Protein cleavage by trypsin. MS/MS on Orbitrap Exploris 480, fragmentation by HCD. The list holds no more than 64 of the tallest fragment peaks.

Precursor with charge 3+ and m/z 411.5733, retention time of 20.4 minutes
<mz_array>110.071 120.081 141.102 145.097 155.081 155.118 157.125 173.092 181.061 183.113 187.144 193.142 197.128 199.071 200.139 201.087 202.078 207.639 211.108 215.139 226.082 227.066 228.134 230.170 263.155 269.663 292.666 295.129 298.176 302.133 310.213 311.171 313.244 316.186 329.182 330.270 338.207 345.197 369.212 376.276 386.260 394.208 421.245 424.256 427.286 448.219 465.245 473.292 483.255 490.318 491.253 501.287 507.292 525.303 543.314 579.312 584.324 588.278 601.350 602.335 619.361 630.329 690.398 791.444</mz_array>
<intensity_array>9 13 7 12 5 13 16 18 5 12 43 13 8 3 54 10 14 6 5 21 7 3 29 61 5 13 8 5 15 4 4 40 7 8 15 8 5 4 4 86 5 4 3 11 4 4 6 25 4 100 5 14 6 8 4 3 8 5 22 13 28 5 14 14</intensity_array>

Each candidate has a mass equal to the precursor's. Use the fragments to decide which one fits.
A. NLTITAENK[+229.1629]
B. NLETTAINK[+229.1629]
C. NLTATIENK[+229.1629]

Which one? A, NLTITAENK[+229.1629].

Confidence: confident, 99%
Peak assignments:
376.28: y1
490.32: y2
619.36: y3
690.40: y4
791.44: y5
228.13: b2
329.18: b3
543.31: b5
473.29: y2-NH3
601.35: y3-H2O
602.34: y3-NH3
211.11: b2-NH3
311.17: b3-H2O
424.26: b4-H2O
525.30: b5-H2O
200.14: a2
145.10: TA-CO internal
155.08: TA-H2O internal
173.09: TA internal
187.14: LT-CO internal
197.13: LT-H2O internal
201.09: AE internal
215.14: LT internal
298.18: TIT-H2O internal
302.13: TAE internal
316.19: TIT internal
230.17: whole tag